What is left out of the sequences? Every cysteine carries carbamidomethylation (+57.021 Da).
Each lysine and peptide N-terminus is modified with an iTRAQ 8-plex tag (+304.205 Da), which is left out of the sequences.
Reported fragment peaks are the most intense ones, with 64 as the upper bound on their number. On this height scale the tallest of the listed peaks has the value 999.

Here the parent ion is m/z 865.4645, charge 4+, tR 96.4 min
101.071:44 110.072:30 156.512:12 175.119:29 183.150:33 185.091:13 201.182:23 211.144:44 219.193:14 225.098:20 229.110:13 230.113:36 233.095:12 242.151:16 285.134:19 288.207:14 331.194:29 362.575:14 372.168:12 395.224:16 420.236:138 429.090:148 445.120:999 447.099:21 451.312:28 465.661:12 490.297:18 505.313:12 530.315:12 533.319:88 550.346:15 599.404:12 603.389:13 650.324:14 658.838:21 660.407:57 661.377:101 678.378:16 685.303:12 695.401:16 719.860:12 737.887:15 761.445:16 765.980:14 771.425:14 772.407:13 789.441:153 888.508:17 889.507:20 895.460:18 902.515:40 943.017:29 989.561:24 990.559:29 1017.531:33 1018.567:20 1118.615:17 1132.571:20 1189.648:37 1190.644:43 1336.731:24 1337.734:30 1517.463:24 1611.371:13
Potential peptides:
#1 DLQQLDDTTQLPLLSHFAETVEGLTTIR, probability 0.99
Modified residues: only the fixed ones | Theoretical neutral mass: 3457.8247 Da | Error: +1.2 ppm | Bonds covered: 18 of 27 | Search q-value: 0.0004 | Protein: ATP-binding cassette sub-family C member 8 (Abcc8, Q09429) | Order not shown by the fragments: T8-H16
Peak annotations:
| m/z | ion |
|---|---|
| 101.071 | Q immonium |
| 110.072 | H immonium |
| 175.119 | y1 |
| 288.207 | y2 |
| 372.168 | int. SHF |
| 395.224 | y7^2 |
| 420.236 | b1 |
| 490.297 | y4 |
| 505.313 | a2 |
| 533.319 | b2 |
| 603.389 | y5 |
| 660.407 | y6 |
| 661.377 | b3 |
| 761.445 | a4 |
| 771.425 | b4-H2O |
| 772.407 | b4-NH3 |
| 789.441 | b4 |
| 888.508 | y8 |
| 902.515 | b5 |
| 989.561 | y9 |
| 990.559 | y18-NH3^2 |
| 1017.531 | b6 |
| 1118.615 | y10 |
| 1132.571 | b7 |
| 1189.648 | y11 |
| 1190.644 | y11 iso1 |
| 1336.731 | y12 |
| 1337.734 | y12 iso1 |

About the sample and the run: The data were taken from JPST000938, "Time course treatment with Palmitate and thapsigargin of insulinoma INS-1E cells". Species sampled: Rattus rattus. The sample: material: INS-1E insulinoma cells; strain: INS-1E. Digestion was done with trypsin. MS instrument: LTQ Orbitrap Velos | fragmentation: HCD.